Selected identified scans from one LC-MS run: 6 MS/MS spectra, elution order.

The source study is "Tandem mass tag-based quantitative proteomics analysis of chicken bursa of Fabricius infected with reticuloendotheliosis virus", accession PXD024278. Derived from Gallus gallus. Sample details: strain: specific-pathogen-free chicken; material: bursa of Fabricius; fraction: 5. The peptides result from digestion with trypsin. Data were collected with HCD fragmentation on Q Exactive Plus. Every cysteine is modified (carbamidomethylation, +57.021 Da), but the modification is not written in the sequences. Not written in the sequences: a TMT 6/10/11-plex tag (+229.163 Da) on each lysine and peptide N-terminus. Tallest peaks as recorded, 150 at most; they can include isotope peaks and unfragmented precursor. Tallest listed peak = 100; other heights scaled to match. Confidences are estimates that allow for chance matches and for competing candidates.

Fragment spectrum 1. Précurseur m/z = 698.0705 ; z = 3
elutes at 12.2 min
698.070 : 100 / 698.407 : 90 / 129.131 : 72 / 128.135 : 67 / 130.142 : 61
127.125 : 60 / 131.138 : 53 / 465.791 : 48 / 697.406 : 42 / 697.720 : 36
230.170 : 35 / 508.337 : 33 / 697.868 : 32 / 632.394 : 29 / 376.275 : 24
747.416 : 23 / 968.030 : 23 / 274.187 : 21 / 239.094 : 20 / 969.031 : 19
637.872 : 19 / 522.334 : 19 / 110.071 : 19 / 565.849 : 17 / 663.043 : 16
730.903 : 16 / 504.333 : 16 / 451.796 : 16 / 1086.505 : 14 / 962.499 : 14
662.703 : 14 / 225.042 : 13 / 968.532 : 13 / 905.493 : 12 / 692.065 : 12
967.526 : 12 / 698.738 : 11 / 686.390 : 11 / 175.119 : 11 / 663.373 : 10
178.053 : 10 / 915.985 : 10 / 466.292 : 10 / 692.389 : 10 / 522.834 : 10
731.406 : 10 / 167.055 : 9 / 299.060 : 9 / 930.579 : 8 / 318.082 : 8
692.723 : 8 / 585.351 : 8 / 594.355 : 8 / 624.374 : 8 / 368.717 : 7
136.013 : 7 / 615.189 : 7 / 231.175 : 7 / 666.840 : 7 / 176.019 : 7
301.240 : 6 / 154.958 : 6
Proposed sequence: KTAGNISGSADGAQK (99%)
Protein's organism: Gallus gallus | Neutral mass: 2091.190 Da
Peaks accounted for: y1 = 376.28 | y2 = 504.33 | y4 = 632.39 | y5 = 747.42 | y7 = 905.49 | y8 = 962.50 | b5 = 930.58 | b5++ = 465.79 | b6++ = 522.33 | b7++ = 565.85 | b8++ = 594.36 | b9++ = 637.87 | b11++ = 730.90 | b8-H2O++ = 585.35 | prec-H2O+++ = 692.07 | prec-NH3+++ = 692.39 | prec+++ = 698.07 | whole tag = 230.17 | reporter ion = 127.13 | reporter ion = 128.14 | reporter ion = 129.13 | reporter ion = 130.14 | reporter ion = 131.14 | whole tag 13C = 231.18 | b5++ 13C = 466.29 | b6++ 13C = 522.83 | prec-NH3+++ 13C = 692.72 | prec+++ 13C = 698.41 | prec+++ 13C2 = 698.74 | b11++ 13C = 731.41

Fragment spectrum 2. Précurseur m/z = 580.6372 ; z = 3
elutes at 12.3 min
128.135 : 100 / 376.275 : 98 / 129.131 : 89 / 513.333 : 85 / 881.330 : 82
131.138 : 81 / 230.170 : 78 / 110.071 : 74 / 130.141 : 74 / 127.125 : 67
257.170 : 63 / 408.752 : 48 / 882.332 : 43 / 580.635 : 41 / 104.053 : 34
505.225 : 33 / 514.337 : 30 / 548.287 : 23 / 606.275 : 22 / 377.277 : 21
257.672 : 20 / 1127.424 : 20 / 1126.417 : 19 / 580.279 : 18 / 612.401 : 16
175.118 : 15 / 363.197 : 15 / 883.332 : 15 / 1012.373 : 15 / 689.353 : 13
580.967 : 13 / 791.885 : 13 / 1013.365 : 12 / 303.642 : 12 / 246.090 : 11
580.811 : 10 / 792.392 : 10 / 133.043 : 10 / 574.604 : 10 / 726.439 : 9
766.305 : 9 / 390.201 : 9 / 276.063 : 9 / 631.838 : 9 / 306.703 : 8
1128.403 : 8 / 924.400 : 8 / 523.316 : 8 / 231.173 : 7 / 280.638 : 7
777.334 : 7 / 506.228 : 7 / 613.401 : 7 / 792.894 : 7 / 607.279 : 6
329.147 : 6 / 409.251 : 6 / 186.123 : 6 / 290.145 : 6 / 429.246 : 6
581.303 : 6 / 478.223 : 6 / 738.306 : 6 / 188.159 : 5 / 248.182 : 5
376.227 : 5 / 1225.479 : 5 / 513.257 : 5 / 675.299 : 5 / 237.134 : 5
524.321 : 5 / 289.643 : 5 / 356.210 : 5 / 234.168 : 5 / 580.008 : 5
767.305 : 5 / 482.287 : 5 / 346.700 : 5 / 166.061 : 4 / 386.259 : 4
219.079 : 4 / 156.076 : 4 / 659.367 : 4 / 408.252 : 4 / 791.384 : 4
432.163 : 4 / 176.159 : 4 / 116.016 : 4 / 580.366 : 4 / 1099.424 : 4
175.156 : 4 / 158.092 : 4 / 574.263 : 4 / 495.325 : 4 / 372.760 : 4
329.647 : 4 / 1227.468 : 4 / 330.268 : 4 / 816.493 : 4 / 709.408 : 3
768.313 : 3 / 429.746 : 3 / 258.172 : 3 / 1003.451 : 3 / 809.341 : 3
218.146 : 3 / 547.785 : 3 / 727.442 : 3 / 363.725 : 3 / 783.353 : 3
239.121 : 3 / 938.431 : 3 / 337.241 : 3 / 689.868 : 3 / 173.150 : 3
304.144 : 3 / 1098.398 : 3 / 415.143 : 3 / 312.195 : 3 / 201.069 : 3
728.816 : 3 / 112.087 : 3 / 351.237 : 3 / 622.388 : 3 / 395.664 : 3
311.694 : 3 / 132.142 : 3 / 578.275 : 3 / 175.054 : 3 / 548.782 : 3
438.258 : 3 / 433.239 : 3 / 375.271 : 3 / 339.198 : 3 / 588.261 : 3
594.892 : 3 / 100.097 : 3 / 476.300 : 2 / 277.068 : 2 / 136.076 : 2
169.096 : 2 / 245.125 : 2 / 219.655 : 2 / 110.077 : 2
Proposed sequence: KNDFPSDDTSR (90%)
Neutral mass: 1738.890 Da
Peaks accounted for: y1 = 175.12 | y3 = 363.20 | y4 = 478.22 | y7 = 777.33 | y8 = 924.40 | b2++ = 351.24 | b3 = 816.49 | b3++ = 408.75 | b4++ = 482.29 | b7++ = 631.84 | b8++ = 689.35 | y1-NH3 = 158.09 | y2-NH3 = 245.13 | prec+++ = 580.64 | immonium R-NH3 = 112.09 | whole tag = 230.17 | reporter ion = 127.13 | reporter ion = 128.14 | reporter ion = 129.13 | reporter ion = 130.14 | reporter ion = 131.14 | reporter ion 13C = 132.14 | whole tag 13C = 231.17 | b3++ 13C = 409.25 | prec+++ 13C = 580.97 | prec+++ 13C2 = 581.30
Another precursor seems to contribute: CDTCDMNVHK, charge 3, m/z 579.94; its peaks: y1 = 376.28 | b2 = 505.23 | y2 = 513.33 | b3 = 606.28 | y3 = 612.40 | y4 = 726.44 | b4 = 766.31 | b5 = 881.33 | b6 = 1012.37 | b7 = 1126.42 | b8 = 1225.48

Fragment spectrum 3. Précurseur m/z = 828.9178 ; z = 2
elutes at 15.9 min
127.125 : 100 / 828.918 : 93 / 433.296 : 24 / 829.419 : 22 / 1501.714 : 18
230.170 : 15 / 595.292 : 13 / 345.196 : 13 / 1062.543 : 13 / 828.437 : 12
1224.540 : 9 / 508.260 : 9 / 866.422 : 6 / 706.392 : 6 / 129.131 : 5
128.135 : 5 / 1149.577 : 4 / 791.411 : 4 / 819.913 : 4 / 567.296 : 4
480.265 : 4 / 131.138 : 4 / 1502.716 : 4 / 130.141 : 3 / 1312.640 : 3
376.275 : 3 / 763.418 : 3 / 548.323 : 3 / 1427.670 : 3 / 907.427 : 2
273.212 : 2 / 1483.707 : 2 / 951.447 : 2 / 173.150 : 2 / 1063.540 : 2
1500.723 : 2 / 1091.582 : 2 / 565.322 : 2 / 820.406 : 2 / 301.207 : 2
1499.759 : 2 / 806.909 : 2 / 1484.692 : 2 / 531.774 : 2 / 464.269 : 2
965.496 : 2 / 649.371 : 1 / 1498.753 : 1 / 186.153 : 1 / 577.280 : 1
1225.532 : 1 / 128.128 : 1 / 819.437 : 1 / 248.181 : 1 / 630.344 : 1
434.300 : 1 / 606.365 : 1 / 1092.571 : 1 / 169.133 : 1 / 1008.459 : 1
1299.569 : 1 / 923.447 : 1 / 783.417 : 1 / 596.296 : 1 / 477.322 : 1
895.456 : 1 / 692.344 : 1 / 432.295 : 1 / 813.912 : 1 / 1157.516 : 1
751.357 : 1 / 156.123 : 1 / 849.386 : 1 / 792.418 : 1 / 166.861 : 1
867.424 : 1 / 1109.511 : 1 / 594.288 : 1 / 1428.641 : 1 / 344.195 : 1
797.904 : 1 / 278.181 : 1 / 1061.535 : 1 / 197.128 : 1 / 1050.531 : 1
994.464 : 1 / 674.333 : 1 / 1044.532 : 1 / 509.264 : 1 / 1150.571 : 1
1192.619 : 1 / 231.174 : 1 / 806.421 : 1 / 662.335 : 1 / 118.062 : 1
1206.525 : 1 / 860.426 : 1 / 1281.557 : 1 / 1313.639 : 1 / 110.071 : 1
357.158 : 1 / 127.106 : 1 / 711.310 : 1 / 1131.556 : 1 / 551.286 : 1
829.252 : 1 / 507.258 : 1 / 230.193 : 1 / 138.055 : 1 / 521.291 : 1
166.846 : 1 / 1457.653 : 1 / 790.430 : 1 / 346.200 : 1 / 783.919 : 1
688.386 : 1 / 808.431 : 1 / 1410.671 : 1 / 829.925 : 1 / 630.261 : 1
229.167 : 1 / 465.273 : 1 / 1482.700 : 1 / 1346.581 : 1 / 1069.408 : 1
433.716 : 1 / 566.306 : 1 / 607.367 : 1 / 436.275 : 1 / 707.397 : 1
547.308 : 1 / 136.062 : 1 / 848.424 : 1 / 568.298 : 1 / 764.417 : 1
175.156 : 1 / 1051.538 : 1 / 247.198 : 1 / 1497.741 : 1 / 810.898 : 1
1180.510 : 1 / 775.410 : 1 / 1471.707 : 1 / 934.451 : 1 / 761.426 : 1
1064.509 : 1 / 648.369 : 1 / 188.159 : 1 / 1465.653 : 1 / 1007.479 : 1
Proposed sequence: DYSPVCGTDGK (99%)
Neutral mass: 1655.821 Da
Peaks accounted for: y1 = 376.28 | y2 = 433.30 | y3 = 548.32 | y4 = 649.37 | y5 = 706.39 | y6 = 866.42 | y6++ = 433.72 | y7 = 965.50 | y8 = 1062.54 | y8++ = 531.77 | y9 = 1149.58 | y10 = 1312.64 | b1 = 345.20 | b2 = 508.26 | b3 = 595.29 | b4 = 692.34 | b5 = 791.41 | b6 = 951.45 | b7 = 1008.46 | b8 = 1109.51 | b9 = 1224.54 | b10 = 1281.56 | y5-H2O = 688.39 | y8-H2O = 1044.53 | y9-H2O = 1131.56 | b3-H2O = 577.28 | b4-H2O = 674.33 | b9-H2O = 1206.53 | a2 = 480.27 | a3 = 567.30 | a5 = 763.42 | a6 = 923.45 | prec-H2O++ = 819.91 | prec++ = 828.92 | int. PV-CO = 169.13 | int. PV = 197.13 | int. PVC = 357.16 | whole tag = 230.17 | reporter ion = 127.13 | reporter ion = 128.13 | reporter ion = 128.14 | reporter ion = 129.13 | reporter ion = 130.14 | reporter ion = 131.14 | whole tag 13C = 231.17 | b1 13C = 346.20 | y2 13C = 434.30 | b2 13C = 509.26 | a3 13C = 568.30 | b3 13C = 596.30 | y5 13C = 707.40 | a5 13C = 764.42 | b5 13C = 792.42 | prec++ 13C = 829.42 | prec++ 13C2 = 829.93 | y6 13C = 867.42 | y8 13C = 1063.54 | y9 13C = 1150.57 | b9 13C = 1225.53 | y10 13C = 1313.64
Another precursor seems to contribute: AYTPVSSDETK, charge 2, m/z 828.45; its peaks: b2 = 464.27 | y2 = 477.32 | y3 = 606.37 | y6 = 895.46 | b8 = 1050.53 | y8 = 1091.58 | y9 = 1192.62

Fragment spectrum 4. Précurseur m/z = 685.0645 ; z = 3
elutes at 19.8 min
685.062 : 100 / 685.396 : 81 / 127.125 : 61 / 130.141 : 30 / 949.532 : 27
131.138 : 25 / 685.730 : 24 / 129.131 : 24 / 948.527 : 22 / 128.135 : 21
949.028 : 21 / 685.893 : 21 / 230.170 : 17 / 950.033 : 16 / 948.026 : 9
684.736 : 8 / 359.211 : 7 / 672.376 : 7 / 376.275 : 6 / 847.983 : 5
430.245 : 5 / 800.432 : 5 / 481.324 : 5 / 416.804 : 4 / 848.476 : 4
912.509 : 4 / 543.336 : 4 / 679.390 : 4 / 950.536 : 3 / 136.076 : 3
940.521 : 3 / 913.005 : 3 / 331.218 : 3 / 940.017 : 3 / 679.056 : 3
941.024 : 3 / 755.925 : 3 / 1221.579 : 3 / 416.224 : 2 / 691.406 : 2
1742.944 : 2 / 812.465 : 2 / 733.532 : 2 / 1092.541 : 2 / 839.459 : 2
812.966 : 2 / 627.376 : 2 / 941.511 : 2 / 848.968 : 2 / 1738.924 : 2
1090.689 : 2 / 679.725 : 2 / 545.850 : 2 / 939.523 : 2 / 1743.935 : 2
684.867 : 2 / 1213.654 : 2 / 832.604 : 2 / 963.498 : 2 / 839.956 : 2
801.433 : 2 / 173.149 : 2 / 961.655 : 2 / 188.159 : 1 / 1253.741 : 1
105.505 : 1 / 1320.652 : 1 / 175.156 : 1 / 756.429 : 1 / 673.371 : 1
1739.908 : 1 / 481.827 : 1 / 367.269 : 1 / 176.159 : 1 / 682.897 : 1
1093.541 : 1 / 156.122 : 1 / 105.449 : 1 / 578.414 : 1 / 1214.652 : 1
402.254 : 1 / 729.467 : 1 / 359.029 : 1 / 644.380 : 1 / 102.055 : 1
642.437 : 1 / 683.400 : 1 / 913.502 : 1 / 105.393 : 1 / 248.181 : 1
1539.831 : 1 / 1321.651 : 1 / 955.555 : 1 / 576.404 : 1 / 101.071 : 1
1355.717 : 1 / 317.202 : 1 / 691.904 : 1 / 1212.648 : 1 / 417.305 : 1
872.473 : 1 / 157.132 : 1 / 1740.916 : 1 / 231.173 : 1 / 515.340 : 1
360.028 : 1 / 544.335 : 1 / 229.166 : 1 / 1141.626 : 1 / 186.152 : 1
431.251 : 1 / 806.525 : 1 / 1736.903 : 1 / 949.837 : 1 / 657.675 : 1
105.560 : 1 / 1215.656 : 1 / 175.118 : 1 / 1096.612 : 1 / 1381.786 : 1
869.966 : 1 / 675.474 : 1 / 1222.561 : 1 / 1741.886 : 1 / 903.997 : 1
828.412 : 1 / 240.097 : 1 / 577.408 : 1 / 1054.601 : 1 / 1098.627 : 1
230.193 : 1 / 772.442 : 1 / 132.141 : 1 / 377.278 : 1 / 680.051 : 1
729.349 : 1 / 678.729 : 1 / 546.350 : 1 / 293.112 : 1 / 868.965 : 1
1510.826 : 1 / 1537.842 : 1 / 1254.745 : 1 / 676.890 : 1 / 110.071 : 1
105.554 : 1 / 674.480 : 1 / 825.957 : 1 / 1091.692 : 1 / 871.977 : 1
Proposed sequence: EALEQYEEVKK (99%)
Protein's organism: Gallus gallus | Neutral mass: 2052.172 Da
Peaks accounted for: y1 = 376.28 | y2 = 733.53 | y2++ = 367.27 | y3 = 832.60 | y3++ = 416.80 | y4 = 961.66 | y4++ = 481.32 | y5 = 1090.69 | y5++ = 545.85 | y6 = 1253.74 | y6++ = 627.38 | y7 = 1381.79 | y7++ = 691.41 | y8 = 1510.83 | y8++ = 755.93 | y9++ = 812.47 | y10++ = 847.98 | b1 = 359.21 | b2 = 430.25 | b3 = 543.34 | b4 = 672.38 | b5 = 800.43 | b6 = 963.50 | b7 = 1092.54 | b8 = 1221.58 | b9 = 1320.65 | b10++ = 839.46 | y7-NH3++ = 682.90 | a1 = 331.22 | a2 = 402.25 | a3 = 515.34 | a4 = 644.38 | a5 = 772.44 | prec-H2O+++ = 679.06 | prec+++ = 685.06 | immonium Q = 101.07 | immonium E = 102.06 | immonium Y = 136.08 | whole tag = 230.17 | reporter ion = 127.13 | reporter ion = 128.14 | reporter ion = 129.13 | reporter ion = 130.14 | reporter ion = 131.14 | reporter ion 13C = 132.14 | whole tag 13C = 231.17 | y1 13C = 377.28 | y3++ 13C = 417.31 | b2 13C = 431.25 | y4++ 13C = 481.83 | b3 13C = 544.34 | y5++ 13C = 546.35 | prec-H2O+++ 13C = 679.39 | prec-H2O+++ 13C2 = 679.73 | y7-NH3++ 13C = 683.40 | prec+++ 13C = 685.40 | prec+++ 13C2 = 685.73 | y7++ 13C = 691.90 | y8++ 13C = 756.43 | b5 13C = 801.43 | y9++ 13C = 812.97 | b10++ 13C = 839.96 | y5 13C = 1091.69 | b7 13C = 1093.54 | y6 13C = 1254.75 | b9 13C = 1321.65

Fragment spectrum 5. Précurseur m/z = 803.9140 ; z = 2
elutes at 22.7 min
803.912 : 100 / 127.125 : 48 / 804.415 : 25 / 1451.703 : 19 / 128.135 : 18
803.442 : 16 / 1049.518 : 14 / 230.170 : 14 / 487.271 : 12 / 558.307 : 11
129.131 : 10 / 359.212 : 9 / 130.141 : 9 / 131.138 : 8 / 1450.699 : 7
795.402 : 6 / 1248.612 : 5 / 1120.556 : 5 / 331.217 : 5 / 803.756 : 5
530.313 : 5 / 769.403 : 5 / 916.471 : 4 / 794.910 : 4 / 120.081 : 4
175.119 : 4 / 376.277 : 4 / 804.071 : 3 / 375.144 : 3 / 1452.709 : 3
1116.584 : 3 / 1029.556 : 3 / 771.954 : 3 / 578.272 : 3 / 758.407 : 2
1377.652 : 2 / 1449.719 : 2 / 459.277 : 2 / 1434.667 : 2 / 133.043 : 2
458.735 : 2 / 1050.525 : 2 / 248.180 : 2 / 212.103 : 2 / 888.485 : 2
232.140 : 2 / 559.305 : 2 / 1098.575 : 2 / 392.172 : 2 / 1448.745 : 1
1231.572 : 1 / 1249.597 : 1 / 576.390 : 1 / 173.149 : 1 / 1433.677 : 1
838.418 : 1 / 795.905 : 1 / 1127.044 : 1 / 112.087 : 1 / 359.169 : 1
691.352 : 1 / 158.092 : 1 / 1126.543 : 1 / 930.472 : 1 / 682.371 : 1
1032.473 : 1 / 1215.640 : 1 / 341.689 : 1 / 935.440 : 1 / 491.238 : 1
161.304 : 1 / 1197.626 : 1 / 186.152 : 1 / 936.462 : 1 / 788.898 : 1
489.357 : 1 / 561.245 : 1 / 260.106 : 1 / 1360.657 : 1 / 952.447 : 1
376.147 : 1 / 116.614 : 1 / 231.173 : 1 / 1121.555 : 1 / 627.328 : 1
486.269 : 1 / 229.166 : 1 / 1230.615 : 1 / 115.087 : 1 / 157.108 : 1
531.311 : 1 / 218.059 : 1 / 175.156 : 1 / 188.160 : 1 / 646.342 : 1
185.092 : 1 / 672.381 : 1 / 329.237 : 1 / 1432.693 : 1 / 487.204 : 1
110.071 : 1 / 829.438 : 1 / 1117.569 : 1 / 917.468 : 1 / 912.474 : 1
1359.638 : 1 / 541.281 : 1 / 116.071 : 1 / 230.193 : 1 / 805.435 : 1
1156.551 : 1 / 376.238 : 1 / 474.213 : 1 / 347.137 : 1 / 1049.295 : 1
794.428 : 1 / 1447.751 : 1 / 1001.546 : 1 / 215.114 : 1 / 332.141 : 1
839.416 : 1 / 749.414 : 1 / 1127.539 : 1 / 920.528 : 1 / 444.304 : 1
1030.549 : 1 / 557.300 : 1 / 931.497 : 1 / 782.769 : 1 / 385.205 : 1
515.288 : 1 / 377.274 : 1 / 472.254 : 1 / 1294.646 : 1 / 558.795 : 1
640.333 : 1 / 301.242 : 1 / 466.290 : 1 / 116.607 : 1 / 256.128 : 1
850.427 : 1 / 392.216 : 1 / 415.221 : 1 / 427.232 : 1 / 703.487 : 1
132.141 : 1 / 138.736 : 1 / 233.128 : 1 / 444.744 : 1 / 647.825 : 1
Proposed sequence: EQAPNFLSVCGR (99%)
Protein's organism: Gallus gallus | Neutral mass: 1605.813 Da
Peaks accounted for: y1 = 175.12 | y2 = 232.14 | y3 = 392.17 | y4 = 491.24 | y5 = 578.27 | y6 = 691.35 | y7 = 838.42 | y9 = 1049.52 | y10 = 1120.56 | y11 = 1248.61 | b1 = 359.21 | b2 = 487.27 | b3 = 558.31 | b5 = 769.40 | b6 = 916.47 | b7 = 1029.56 | b8 = 1116.58 | b11 = 1432.69 | y1-H2O = 157.11 | y1-NH3 = 158.09 | y2-NH3 = 215.11 | y3-NH3 = 375.14 | y4-NH3 = 474.21 | y5-NH3 = 561.25 | y8-NH3 = 935.44 | b3-NH3 = 541.28 | b8-H2O = 1098.58 | a1 = 331.22 | a2 = 459.28 | a3 = 530.31 | prec-H2O++ = 794.91 | prec-NH3++ = 795.40 | prec++ = 803.91 | int. PN = 212.10 | int. CG = 218.06 | int. VC = 260.11 | int. SVC = 347.14 | int. PNF = 359.17 | int. PNFL = 472.25 | immonium R-NH3 = 112.09 | immonium F = 120.08 | immonium C(cam) = 133.04 | whole tag = 230.17 | reporter ion = 127.13 | reporter ion = 128.14 | reporter ion = 129.13 | reporter ion = 130.14 | reporter ion = 131.14 | reporter ion 13C = 132.14 | whole tag 13C = 231.17 | y3-NH3 13C = 376.15 | a3 13C = 531.31 | prec-NH3++ 13C = 795.91 | prec++ 13C = 804.42 | y7 13C = 839.42 | b6 13C = 917.47 | y9 13C = 1050.53 | y10 13C = 1121.56

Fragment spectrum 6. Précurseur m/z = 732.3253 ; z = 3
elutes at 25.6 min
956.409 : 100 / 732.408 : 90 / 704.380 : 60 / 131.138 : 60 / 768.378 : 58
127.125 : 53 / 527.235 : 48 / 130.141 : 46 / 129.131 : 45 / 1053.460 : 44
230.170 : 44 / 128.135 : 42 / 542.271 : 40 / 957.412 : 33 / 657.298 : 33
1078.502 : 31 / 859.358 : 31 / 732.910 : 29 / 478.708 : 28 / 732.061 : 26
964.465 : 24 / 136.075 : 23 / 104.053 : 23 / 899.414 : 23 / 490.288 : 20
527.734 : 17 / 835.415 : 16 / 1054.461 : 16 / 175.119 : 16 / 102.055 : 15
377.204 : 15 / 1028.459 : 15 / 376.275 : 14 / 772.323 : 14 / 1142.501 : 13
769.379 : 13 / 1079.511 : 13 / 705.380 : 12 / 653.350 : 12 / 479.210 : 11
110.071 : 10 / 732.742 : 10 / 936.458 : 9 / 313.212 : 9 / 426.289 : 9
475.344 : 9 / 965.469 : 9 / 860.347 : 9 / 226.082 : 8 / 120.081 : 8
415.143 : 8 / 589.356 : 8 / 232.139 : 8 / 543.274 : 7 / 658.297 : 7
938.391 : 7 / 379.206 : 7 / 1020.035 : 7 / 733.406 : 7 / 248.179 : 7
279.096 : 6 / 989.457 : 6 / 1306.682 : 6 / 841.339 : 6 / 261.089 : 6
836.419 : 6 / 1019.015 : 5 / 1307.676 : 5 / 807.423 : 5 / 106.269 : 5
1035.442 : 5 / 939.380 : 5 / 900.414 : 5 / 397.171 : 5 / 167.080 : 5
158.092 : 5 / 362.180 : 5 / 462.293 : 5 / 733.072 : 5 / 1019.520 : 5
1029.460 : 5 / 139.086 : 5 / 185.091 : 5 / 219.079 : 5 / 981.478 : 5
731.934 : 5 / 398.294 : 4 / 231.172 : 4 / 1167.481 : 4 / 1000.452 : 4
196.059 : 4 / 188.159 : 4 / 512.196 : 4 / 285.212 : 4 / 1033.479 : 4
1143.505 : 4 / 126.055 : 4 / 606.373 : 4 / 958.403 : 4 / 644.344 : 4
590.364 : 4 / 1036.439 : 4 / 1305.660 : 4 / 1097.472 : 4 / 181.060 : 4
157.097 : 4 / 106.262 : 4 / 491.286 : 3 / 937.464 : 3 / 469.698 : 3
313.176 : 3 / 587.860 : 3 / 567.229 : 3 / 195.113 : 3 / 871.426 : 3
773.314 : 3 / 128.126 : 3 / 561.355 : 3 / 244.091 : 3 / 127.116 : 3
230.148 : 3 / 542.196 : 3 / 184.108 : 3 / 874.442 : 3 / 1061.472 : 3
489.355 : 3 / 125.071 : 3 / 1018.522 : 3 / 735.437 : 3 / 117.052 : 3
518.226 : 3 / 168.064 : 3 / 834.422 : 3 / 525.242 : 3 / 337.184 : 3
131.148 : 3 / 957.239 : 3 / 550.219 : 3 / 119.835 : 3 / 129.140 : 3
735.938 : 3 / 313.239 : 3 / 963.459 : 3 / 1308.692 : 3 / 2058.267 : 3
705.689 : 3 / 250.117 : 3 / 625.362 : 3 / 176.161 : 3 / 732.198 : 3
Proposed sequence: M[+15.9949]LYDMENPPSDDYFGR (99%)
Protein's organism: Gallus gallus | Neutral mass: 2193.954 Da
Peaks accounted for: y1 = 175.12 | y2 = 232.14 | y3 = 379.21 | y4 = 542.27 | y5 = 657.30 | y6 = 772.32 | y7 = 859.36 | y8 = 956.41 | y8++ = 478.71 | y9 = 1053.46 | y9++ = 527.24 | b1 = 377.20 | b2 = 490.29 | b3 = 653.35 | b4 = 768.38 | b5 = 899.41 | b6 = 1028.46 | b7 = 1142.50 | y1-NH3 = 158.09 | y3-NH3 = 362.18 | y4-NH3 = 525.24 | y7-H2O = 841.34 | y8-H2O = 938.39 | y8-NH3 = 939.38 | y8-H2O++ = 469.70 | y9-H2O = 1035.44 | y9-H2O++ = 518.23 | b2-CH4SO = 426.29 | b3-CH4SO = 589.36 | b4-CH4SO = 704.38 | b5-CH4SO = 835.42 | b6-CH4SO = 964.47 | b7-CH4SO = 1078.50 | a2 = 462.29 | a3 = 625.36 | a5 = 871.43 | int. PS-CO = 157.10 | int. PS-H2O = 167.08 | int. PS = 185.09 | int. PP = 195.11 | int. EN-H2O = 226.08 | int. EN = 244.09 | int. ME = 261.09 | int. YD = 279.10 | int. PPSD = 397.17 | int. PSDD = 415.14 | int. PPSDD = 512.20 | immonium E = 102.06 | immonium M = 104.05 | immonium F = 120.08 | immonium Y = 136.08 | whole tag = 230.17 | reporter ion = 127.13 | reporter ion = 128.13 | reporter ion = 128.14 | reporter ion = 129.13 | reporter ion = 129.14 | reporter ion = 130.14 | reporter ion = 131.14 | reporter ion = 131.15 | whole tag 13C = 231.17 | y8++ 13C = 479.21 | b2 13C = 491.29 | y9++ 13C = 527.73 | y4 13C = 543.27 | b3-CH4SO 13C = 590.36 | y5 13C = 658.30 | b4-CH4SO 13C = 705.38 | b4 13C = 769.38 | b5-CH4SO 13C = 836.42 | b5 13C = 900.41 | y8 13C = 957.41 | b6-CH4SO 13C = 965.47 | b6 13C = 1029.46 | y9-H2O 13C = 1036.44 | y9 13C = 1054.46 | b7-CH4SO 13C = 1079.51 | b7 13C = 1143.51